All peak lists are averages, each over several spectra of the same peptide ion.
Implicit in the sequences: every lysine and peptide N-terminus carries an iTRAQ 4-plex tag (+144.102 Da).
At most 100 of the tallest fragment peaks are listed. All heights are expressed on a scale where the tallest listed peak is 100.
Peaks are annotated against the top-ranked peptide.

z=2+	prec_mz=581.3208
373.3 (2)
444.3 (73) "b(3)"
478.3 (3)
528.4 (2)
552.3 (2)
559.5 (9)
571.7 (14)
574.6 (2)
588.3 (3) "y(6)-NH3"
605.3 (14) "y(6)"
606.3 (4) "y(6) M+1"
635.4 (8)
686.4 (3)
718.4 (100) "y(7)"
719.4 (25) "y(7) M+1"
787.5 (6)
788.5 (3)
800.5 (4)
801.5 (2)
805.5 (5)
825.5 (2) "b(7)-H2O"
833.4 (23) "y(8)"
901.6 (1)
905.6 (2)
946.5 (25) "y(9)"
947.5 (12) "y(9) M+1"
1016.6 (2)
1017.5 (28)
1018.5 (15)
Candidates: {"ALDLQTGGSR": "probable, 90%"}
Modified residues: only the fixed ones
Matched intensity: 71%
Source protein: Protein SUPPRESSOR OF QUENCHING 1, chloroplastic (SOQ1, Q8VZ10)
Taxon: Arabidopsis thaliana

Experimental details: Source species: Arabidopsis thaliana. Peptide fragmentation: CID. Fragment tolerance: 0.5 m/z.